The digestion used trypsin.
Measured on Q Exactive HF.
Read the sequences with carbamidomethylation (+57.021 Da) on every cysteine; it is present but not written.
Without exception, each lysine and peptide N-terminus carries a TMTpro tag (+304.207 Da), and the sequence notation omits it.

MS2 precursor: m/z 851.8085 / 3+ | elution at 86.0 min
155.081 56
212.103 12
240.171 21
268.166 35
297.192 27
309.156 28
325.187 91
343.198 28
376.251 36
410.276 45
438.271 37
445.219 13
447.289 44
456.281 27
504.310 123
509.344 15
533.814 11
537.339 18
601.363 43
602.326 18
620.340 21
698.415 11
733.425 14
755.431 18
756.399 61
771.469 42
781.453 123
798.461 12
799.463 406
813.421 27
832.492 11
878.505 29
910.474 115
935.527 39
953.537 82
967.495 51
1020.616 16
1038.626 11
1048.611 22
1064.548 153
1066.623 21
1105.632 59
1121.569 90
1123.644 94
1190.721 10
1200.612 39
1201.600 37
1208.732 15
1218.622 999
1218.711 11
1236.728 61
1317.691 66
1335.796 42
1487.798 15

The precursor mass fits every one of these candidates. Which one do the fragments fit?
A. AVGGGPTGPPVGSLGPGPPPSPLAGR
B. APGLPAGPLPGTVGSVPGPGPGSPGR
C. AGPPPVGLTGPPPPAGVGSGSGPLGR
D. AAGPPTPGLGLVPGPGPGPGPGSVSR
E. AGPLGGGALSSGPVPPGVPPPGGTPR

The answer is AAGPPTPGLGLVPGPGPGPGPGSVSR, option D.

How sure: 99%
Assigned peaks: 155.081 = int(GP); 212.103 = int(GPG); 268.166 = int(PGL); 309.156 = int(PGPG); 325.187 = int(PGLG); 376.251 = b1; 438.271 = int(PGLGL); 447.289 = b2; 504.310 = b3; 537.339 = int(PGLGLV); 601.363 = b4; 602.326 = y6; 698.415 = b5; 756.399 = y8; 771.469 = a6; 781.453 = b6-H2O; 799.463 = b6; 813.421 = y9; 878.505 = b7-H2O; 910.474 = y10; 935.527 = b8-H2O; 953.537 = b8; 967.495 = y11; 1038.626 = a9; 1048.611 = b9-H2O; 1064.548 = y12; 1066.623 = b9; 1105.632 = b10-H2O; 1121.569 = y13; 1123.644 = b10; 1200.612 = y14-H2O; 1201.600 = y14-NH3; 1208.732 = a11; 1218.622 = y14; 1218.711 = b11-H2O; 1236.728 = b11; 1317.691 = y15; 1335.796 = b12; 1487.798 = y17